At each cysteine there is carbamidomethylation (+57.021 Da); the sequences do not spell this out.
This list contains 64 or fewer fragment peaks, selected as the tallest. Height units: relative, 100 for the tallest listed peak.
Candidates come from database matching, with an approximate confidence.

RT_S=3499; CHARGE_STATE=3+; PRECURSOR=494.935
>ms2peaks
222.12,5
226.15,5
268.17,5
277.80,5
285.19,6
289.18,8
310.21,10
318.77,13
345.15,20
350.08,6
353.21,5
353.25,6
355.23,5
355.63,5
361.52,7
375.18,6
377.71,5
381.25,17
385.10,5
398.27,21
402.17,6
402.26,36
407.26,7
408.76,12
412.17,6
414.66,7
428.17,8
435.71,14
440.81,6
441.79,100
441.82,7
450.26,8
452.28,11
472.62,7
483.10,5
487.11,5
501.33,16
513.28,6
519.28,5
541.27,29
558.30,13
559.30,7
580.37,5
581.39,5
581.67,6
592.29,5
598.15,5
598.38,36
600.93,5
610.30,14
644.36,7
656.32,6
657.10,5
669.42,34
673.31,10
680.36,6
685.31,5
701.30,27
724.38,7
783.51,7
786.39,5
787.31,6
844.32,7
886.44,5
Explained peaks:
289.18 y(3)
402.26 y(4)
501.33 y(5)
598.38 y(6)
669.42 y(7)
381.25 b(4)
541.27 b(5)
701.30 b(6)
353.25 a(4)
513.28 a(5)
673.31 a(6)
310.21 internal-PVL
345.15 internal-CIA
355.23 internal-VLAA
Proposed peptide: PIGLCCIAPVLAAK
Probability: 99%
Close rivals: none
Mods: only the fixed ones | Calculated mass: 1481.8098 Da | Share of listed intensity explained: 37% | Order not fixed by the main ion series: P1-L4, A12-K14

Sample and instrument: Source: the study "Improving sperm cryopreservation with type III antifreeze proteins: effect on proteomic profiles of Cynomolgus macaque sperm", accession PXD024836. The sample: organism: Macaca fascicularis; material: sperm. The protease here was trypsin. Recorded on timsTOF Pro.